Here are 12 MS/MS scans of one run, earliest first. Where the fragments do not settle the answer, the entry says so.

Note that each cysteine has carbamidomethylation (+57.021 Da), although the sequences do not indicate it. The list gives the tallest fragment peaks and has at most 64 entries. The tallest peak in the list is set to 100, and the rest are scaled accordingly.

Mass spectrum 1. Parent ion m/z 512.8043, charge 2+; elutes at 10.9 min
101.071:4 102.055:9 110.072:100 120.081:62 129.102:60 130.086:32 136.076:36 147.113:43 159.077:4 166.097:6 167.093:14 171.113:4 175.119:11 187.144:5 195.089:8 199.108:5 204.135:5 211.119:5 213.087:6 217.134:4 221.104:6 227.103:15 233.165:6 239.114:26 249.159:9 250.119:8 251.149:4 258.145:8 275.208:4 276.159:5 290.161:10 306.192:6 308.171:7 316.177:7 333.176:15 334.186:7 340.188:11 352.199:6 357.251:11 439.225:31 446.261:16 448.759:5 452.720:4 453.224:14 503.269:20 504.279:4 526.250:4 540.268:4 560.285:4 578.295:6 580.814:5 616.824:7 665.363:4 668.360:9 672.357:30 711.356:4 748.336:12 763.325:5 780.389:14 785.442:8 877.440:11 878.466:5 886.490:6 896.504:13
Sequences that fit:
1. KPELAEPLK | 0.35
Assignments:
- immonium E, 102.06
- y1-H2O, 129.10
- y1-NH3, 130.09
- y1, 147.11
- y3, 357.25
- y8++, 448.76
- b6, 668.36
- y8, 896.50

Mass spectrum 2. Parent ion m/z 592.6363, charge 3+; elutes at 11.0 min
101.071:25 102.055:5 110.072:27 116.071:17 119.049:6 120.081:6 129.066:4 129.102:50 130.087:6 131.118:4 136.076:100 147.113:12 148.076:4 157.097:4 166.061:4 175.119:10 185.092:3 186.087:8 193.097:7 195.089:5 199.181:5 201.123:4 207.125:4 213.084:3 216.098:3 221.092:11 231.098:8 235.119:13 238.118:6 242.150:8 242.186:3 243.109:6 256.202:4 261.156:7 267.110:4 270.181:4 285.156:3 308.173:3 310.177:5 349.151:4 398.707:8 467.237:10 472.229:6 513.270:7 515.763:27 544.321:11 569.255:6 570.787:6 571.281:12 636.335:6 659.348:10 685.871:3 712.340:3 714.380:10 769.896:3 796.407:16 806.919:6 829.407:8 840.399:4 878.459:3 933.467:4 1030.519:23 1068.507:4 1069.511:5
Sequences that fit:
1. YGQGVLQPHHDLQQR | 0.99
Assignments:
- immonium Q, 101.07
- immonium H, 110.07
- int(GV-CO), 129.10
- immonium Y, 136.08
- int(GV), 157.10
- y1, 175.12
- int(GQ), 186.09
- a2, 193.10
- int(PH-CO), 207.13
- b2, 221.09
- int(PH), 235.12
- int(LQ), 242.15
- int(GQG), 243.11
- int(GVL), 270.18
- int(QGV), 285.16
- b3, 349.15
- y6++, 398.71
- y7++, 467.24
- y8++, 515.76
- y4, 544.32
- y9-H2O++, 570.79
- y9-NH3++, 571.28
- y10++, 636.34
- y5, 659.35
- y11++, 685.87
- y12++, 714.38
- y13-NH3++, 769.90
- y6, 796.41
- y14++, 806.92
- y7, 933.47
- y8, 1030.52

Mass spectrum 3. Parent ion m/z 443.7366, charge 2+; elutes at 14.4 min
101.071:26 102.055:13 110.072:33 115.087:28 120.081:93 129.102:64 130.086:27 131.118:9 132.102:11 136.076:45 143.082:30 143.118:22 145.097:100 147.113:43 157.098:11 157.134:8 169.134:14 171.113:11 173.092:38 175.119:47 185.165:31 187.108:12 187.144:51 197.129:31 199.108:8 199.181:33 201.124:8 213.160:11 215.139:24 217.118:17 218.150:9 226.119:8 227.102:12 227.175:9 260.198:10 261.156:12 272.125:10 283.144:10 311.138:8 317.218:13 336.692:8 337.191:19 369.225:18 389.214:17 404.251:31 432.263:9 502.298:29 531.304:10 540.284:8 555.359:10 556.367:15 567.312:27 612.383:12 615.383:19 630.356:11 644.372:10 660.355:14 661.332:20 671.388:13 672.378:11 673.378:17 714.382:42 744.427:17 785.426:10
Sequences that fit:
1. TAFYSGIK | 0.99
Assignments:
- immonium F, 120.08
- y1-H2O, 129.10
- y1-NH3, 130.09
- immonium Y, 136.08
- a2, 145.10
- y1, 147.11
- b2, 173.09
- y2, 260.20
- y3, 317.22
- y4, 404.25
- y5, 567.31
- y6, 714.38
- y7, 785.43

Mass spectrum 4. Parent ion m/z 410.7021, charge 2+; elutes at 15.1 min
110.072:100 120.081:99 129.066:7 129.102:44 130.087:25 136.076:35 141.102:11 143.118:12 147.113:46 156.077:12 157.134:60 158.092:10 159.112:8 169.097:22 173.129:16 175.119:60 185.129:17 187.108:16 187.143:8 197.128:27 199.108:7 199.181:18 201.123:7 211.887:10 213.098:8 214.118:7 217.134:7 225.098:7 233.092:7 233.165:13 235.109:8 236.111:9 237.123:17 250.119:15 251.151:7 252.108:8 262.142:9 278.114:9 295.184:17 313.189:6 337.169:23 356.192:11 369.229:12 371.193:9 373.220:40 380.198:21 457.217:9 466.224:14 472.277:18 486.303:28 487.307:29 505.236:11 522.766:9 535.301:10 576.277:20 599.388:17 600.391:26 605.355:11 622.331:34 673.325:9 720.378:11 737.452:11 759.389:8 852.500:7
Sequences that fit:
1. FPAGWDK | 0.85
Assignments:
- immonium F, 120.08
- y1-H2O, 129.10
- y1-NH3, 130.09
- y1, 147.11
- a2, 217.13
- y2, 262.14
- y6++, 337.17
- y4, 505.24
- y5, 576.28
- y6, 673.33

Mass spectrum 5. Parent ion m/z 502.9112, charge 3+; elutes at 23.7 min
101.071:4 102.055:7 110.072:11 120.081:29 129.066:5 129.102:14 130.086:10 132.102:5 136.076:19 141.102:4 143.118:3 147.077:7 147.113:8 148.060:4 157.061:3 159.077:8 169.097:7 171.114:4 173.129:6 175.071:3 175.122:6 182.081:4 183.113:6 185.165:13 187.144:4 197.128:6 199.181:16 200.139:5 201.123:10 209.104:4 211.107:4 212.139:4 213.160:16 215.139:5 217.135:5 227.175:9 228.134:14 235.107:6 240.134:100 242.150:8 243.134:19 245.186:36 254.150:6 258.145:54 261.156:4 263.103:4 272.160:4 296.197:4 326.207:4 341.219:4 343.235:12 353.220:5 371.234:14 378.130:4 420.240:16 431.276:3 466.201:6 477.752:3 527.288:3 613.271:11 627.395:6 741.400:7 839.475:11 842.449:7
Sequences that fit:
1. SSDFDLTSTLQHR | 0.40
Assignments:
- immonium Q, 101.07
- immonium H, 110.07
- immonium F, 120.08
- a2, 147.08
- b2-H2O, 157.06
- b2, 175.07
- y1, 175.12
- y6, 741.40
- y7, 842.45

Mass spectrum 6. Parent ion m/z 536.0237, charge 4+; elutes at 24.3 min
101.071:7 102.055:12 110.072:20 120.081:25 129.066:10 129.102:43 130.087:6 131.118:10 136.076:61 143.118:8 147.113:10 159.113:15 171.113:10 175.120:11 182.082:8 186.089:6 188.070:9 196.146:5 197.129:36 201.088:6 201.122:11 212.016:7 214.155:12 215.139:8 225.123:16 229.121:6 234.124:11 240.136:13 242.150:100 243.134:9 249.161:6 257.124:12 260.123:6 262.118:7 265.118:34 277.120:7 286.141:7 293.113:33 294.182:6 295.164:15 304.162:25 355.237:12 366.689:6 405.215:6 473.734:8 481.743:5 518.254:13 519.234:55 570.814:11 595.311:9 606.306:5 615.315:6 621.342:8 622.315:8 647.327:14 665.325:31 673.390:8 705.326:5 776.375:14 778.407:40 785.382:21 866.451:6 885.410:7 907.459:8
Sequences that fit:
1. QIELEHVDITSVEKPSCR via the M+1 peak | 0.90
Assignments:
- a1, 101.07
- immonium E, 102.06
- immonium H, 110.07
- y1, 175.12
- a2, 214.16
- b2-NH3, 225.12
- b2, 242.15
- y4++, 260.12
- b6-H2O++, 366.69
- b8-H2O++, 473.73
- y8++, 481.74
- y4, 519.23
- b5-H2O, 595.31
- y5, 647.33
- y6, 776.38

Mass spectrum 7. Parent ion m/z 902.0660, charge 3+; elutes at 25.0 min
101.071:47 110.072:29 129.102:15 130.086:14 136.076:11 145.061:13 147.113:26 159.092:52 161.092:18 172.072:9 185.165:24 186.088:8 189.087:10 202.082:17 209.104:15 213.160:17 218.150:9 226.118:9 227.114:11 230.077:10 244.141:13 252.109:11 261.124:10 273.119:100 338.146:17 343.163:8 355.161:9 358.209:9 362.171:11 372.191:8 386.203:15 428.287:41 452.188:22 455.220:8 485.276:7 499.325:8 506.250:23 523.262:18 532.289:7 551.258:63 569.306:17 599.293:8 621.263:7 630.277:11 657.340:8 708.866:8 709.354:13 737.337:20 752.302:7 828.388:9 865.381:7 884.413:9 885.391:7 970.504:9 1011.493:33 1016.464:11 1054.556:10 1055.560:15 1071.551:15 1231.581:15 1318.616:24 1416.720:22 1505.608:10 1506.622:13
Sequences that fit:
1. SRPLDGSSTDNEMDWPQEHEMIK via the M+2 peak | 0.90
Assignments:
- immonium Q, 101.07
- immonium H, 110.07
- y1-H2O, 129.10
- y1-NH3, 130.09
- y1, 147.11
- immonium W, 159.09
- b2-NH3, 227.11
- b2, 244.14
- int(PQE), 355.16
- y8++, 506.25
- b5, 569.31
- y9++, 599.29
- int(PQEHE), 621.26
- b12++, 630.28
- y5, 657.34
- int(PQEHEM), 752.30
- b9-NH3, 884.41
- y8, 1011.49
- b10, 1016.46
- b14, 1505.61
- b14 isotope, 1506.62

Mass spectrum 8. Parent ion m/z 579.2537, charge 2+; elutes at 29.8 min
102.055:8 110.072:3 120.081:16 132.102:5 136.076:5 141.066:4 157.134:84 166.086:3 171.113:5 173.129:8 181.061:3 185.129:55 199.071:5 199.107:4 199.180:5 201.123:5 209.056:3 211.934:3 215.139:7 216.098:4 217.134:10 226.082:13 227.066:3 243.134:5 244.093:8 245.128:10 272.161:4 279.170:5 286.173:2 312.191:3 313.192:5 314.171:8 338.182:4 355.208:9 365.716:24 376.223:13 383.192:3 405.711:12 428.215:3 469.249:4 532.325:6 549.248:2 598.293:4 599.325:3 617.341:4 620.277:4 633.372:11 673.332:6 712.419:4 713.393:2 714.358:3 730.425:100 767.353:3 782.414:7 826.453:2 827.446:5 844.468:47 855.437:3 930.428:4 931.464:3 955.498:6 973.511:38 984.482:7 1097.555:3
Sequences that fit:
1. AGFDFAMGGER | 0.45
Assignments:
- immonium E, 102.06
- immonium F, 120.08
- y5, 549.25
- y6, 620.28
- y7, 767.35

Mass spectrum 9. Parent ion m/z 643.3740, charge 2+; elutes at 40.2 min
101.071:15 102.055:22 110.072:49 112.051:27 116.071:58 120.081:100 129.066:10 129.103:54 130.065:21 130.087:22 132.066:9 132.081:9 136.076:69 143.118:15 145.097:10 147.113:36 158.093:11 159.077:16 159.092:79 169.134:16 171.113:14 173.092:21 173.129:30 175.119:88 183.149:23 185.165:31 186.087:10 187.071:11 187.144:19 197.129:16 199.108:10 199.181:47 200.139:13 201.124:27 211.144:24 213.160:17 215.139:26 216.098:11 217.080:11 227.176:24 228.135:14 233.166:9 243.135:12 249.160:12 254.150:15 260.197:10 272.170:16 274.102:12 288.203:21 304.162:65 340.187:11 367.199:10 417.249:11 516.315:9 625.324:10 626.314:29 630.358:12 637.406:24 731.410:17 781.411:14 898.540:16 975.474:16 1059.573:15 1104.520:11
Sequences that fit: no reliable match

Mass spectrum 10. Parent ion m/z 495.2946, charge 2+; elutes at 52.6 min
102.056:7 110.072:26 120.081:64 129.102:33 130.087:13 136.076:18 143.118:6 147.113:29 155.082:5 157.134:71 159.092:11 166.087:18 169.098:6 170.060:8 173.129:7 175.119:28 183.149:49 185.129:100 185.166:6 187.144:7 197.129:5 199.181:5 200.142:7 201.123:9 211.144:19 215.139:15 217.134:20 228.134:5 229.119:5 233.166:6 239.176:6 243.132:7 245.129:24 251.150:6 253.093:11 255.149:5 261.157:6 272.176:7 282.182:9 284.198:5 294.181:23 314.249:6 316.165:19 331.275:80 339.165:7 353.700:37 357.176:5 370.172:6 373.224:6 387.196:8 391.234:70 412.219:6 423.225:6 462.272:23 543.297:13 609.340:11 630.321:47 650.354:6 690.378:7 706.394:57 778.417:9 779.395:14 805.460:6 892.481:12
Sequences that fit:
1. ALVPFAPFK | 0.99
Assignments:
- immonium F, 120.08
- y1-H2O, 129.10
- y1-NH3, 130.09
- y1, 147.11
- a2, 157.13
- int(AP), 169.10
- b2, 185.13
- int(VP), 197.13
- int(PF-CO), 217.13
- int(PF), 245.13
- b3, 284.20
- y2, 294.18
- int(PFA), 316.17
- y6++, 353.70
- y3-H2O, 373.22
- y3, 391.23
- y4, 462.27
- y5, 609.34
- y6, 706.39
- y7, 805.46

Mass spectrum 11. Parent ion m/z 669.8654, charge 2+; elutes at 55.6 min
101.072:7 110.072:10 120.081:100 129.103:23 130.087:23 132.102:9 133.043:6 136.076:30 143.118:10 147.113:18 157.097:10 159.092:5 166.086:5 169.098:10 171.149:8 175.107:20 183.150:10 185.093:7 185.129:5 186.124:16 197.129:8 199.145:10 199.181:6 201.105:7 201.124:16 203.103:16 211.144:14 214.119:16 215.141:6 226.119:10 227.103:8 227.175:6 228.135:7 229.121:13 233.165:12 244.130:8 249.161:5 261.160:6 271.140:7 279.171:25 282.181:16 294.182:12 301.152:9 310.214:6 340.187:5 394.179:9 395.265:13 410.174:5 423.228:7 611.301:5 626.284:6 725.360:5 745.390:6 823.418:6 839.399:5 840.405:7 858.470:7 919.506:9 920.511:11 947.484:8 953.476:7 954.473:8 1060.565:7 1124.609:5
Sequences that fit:
1. TTYDGKPALLFI | 0.55
Assignments:
- immonium F, 120.08
- y1, 132.10
- immonium Y, 136.08
- a2, 175.11
- b2-H2O, 185.09
- b2, 203.10
- y2-H2O, 261.16
- y2, 279.17
- int(PAL), 282.18
- int(DGK), 301.15
- int(PALL), 395.27
- b9, 947.48
- b10, 1060.57

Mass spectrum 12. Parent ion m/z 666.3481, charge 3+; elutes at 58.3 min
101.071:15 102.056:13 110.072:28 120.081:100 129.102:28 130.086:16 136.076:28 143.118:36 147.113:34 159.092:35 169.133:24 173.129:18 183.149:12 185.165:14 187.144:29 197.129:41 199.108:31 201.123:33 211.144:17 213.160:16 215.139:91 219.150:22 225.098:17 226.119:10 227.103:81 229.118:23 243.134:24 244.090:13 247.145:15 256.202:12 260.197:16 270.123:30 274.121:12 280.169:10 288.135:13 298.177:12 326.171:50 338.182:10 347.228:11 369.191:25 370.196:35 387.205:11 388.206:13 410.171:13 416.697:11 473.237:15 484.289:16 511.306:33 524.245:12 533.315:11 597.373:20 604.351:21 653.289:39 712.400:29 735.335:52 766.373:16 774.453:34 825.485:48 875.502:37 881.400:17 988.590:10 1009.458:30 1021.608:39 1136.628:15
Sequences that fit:
1. HSLGEELDQLTGIACILK | 0.99
Assignments:
- immonium Q, 101.07
- immonium E, 102.06
- immonium H, 110.07
- y1-H2O, 129.10
- y1-NH3, 130.09
- y1, 147.11
- y3++, 187.14
- b2, 225.10
- y2, 260.20
- b3, 338.18
- int(CIL), 387.21
- b5, 524.25
- y4, 533.32
- y5, 604.35
- b6, 653.29
- b7, 766.37
- y7, 774.45
- y8, 875.50
- b8, 881.40
- y9, 988.59
- b9, 1009.46

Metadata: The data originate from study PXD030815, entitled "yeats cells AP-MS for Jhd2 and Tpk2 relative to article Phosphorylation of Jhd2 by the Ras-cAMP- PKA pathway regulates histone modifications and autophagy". Sample organism: Saccharomyces cerevisiae. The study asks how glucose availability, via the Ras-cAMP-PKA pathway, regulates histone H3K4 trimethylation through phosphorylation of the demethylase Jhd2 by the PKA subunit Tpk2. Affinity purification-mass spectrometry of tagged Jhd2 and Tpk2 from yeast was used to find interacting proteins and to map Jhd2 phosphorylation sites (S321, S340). Experimental condition: material: affinity-purified protein complexes from cell lysate; medium: YPD rich medium; time: grown to OD600 1.0; extract: anti-FLAG or IgG bead affinity purification, on-bead trypsin digest. Peptides were produced with trypsin as the protease. Peptides were fragmented with HCD and the spectra were recorded on Q Exactive HF.